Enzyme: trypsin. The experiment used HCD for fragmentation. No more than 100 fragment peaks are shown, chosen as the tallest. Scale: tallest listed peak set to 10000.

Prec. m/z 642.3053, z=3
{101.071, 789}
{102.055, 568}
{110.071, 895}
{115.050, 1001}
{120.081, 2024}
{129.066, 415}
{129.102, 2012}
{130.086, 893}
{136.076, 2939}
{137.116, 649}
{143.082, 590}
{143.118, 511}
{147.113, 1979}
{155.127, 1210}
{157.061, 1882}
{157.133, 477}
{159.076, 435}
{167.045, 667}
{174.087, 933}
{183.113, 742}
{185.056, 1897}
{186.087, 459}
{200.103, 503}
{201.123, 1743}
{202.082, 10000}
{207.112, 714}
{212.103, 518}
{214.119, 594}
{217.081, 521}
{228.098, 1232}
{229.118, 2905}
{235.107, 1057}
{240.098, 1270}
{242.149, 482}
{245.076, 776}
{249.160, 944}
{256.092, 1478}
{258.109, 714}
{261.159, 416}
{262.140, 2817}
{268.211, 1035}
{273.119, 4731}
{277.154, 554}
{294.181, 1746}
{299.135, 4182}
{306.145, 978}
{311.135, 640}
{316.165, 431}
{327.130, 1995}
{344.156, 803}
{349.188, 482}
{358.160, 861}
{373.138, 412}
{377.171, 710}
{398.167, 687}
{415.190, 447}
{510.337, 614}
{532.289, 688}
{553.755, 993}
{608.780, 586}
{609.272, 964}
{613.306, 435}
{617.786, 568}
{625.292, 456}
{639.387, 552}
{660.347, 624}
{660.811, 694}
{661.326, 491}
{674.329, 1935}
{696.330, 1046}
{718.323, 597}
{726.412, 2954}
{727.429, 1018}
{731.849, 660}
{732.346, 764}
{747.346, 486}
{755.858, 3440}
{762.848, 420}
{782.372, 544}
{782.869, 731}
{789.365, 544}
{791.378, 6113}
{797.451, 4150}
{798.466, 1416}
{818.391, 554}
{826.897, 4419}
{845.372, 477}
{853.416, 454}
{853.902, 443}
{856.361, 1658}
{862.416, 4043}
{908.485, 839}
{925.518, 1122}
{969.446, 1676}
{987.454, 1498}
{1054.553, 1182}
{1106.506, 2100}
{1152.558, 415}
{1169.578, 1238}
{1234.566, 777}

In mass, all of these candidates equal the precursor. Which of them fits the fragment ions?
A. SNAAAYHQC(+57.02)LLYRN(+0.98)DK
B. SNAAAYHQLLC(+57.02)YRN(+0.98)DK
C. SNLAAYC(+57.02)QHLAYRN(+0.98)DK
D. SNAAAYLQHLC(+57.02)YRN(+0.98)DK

D - SNAAAYLQHLC(+57.02)YRN(+0.98)DK.

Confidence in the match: confident
Fragment matches: y1+ at 147.11; y2+ at 262.14; y3+ at 377.17; y5+ at 696.33; y6+ at 856.36; y7+ at 969.45; y8+ at 1106.51; y8++ at 553.76; y9+ at 1234.57; y9++ at 617.79; y10++ at 674.33; y11++ at 755.86; y12++ at 791.38; y13++ at 826.90; y14++ at 862.42; b2+ at 202.08; b3+ at 273.12; b4+ at 344.16; b5+ at 415.19; y1-H2O+ at 129.10; y1-NH3+ at 130.09; y9-H2O++ at 608.78; y9-NH3++ at 609.27; y11-NH3++ at 747.35; y12-H2O++ at 782.37; y12-NH3++ at 782.87; y14-H2O++ at 853.42; y14-NH3++ at 853.90; b2-NH3+ at 185.06; b3-NH3+ at 256.09; b4-NH3+ at 327.13; b5-NH3+ at 398.17; a2+ at 174.09; int AA at 143.08; int NA at 186.09; int AY-CO at 207.11; int AAA at 214.12; int AY at 235.11; int LQ at 242.15; int YL-CO at 249.16; int YL at 277.15; int AAY at 306.15; imm. Q at 101.07; imm. H at 110.07; imm. Y at 136.08